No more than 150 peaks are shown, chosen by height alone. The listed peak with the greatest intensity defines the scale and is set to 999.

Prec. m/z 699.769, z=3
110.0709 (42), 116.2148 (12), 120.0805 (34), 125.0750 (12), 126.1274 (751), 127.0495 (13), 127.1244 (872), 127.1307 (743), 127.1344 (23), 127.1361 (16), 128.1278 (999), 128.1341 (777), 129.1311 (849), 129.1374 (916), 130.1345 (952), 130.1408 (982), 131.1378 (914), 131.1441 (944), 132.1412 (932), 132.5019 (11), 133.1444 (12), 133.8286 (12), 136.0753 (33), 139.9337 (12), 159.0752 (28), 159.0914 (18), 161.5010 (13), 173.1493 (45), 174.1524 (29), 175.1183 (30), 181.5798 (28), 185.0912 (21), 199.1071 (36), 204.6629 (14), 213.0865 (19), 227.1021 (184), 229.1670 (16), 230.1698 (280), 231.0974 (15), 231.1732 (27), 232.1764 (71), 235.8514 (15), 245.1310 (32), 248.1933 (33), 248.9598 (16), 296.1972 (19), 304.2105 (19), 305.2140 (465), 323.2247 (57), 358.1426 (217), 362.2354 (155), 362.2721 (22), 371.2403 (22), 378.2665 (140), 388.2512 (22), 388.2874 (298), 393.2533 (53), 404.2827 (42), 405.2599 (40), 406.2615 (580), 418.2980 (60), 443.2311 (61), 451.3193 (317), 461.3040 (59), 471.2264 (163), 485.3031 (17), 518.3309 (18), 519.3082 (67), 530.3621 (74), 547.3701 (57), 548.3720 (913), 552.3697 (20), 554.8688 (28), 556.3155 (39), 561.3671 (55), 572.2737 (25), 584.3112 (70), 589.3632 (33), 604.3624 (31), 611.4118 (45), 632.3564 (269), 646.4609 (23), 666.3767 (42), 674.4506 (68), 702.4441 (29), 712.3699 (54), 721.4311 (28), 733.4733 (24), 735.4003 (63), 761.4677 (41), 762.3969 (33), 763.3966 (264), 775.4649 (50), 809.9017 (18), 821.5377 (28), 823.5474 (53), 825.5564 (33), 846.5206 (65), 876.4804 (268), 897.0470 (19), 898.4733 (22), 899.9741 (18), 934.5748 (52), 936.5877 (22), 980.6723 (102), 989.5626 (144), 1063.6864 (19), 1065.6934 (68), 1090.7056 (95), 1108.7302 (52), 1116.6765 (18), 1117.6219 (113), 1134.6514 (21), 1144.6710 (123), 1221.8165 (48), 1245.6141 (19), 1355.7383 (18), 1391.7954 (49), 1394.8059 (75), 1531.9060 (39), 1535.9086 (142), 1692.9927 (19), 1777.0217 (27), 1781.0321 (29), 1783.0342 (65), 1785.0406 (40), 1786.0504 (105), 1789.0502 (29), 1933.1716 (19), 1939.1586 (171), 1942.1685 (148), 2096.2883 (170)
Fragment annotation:
  451.3193 y1 +K(+304.21)
  548.3720 y2 +P
  980.6723 y3 +K(+304.21)
  1108.7302 y4 +Q
  554.8688 y4^2
  1221.8165 y5 +I
  611.4118 y5^2
  733.4733 y7^2 +MI
  846.5206 y9^2 +PE
  406.2615 b1 +(+304.21)-T
  632.3564 b3 +PE
  763.3966 b4 +M
  876.4804 b5 +I
  989.5626 b6 +I
  1117.6219 b7 +Q
  775.4649 b8^2 +K(+304.21)
  530.3621 y2-H2O
  485.3031 b2-H2O
  1531.9060 b8-H2O
  378.2665 a1
  604.3624 a3
  735.4003 a4
  358.1426 int(PEM)
  471.2264 int(PEMI)
  584.3112 int(PEMII)
  674.4506 int(IQK(+304.21))
  712.3699 int(PEMIIQ)
  305.2140 cleaved tag
  126.1274 tag reporter
  127.1244 tag reporter
  127.1307 tag reporter
  127.1344 tag reporter
  127.1361 tag reporter
  128.1278 tag reporter
  128.1341 tag reporter
  129.1311 tag reporter
  129.1374 tag reporter
  130.1345 tag reporter
  130.1408 tag reporter
  131.1378 tag reporter
  131.1441 tag reporter
  132.1412 tag reporter
  133.1444 tag reporter
Potential peptides:
1) (+304.21)-TPEMIIQK(+304.21)PK(+304.21) | secure, 99%
Molecular formula: C77[13C]21H168N16[15N]6O24S; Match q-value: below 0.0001; Source protein: AHNAK nucleoprotein (Ahnak, E9Q616); Protein positions: 496-505; Observed mass: 2096.285 Da

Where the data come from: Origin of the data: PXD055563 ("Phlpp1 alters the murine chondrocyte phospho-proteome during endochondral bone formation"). The biological material was derived from Mus musculus. Sample details: material: chondrocytes; extract: total protein (unenriched); fraction: 05. The digestion used trypsin. MS used: Orbitrap Fusion Lumos.